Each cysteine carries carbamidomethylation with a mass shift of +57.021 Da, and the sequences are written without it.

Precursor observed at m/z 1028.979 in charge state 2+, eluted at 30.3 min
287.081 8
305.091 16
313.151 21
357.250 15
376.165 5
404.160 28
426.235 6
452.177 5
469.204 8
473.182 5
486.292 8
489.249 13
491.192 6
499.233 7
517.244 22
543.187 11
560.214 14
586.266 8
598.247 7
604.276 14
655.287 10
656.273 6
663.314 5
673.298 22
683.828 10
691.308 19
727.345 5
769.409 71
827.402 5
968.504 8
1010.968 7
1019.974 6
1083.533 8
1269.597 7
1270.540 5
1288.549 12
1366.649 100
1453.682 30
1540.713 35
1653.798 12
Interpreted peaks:
357.250 → y3+ +PIK
486.292 → y4+ +E
769.409 → y7+ +PGE
968.504 → y9+ +AQ
1083.533 → y10+ +D
1269.597 → y12+ +GE
1366.649 → y13+ +P
683.828 → y13++
1453.682 → y14+ +S
727.345 → y14++
1540.713 → y15+ +S
1653.798 → y16+ +L
827.402 → y16++
305.091 → b3+ +GSC
404.160 → b4+ +V
517.244 → b5+ +L
604.276 → b6+ +S
691.308 → b7+ +S
1288.549 → b13+
287.081 → b3-H2O+
499.233 → b5-H2O+
586.266 → b6-H2O+
673.298 → b7-H2O+
1270.540 → b13-H2O+
376.165 → a4+
489.249 → a5+
663.314 → a7+
1019.974 → precursor-H2O++
598.247 → int. PGEDAQ
Proposed peptide: GSCVLSSPGEDAQPGEEPIK
Chance of being right: 99%
Other possibilities: none in contention
Intensity explained: 84%
Precursor neutral mass: 2055.943 Da
Residues the ladder does not order: G1-C3, G9-E10, A12-Q13, P14-E16, P18-K20

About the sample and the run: Experimental condition: run type: standard. Fragmentation = HCD. Sample: chemically synthesised peptides.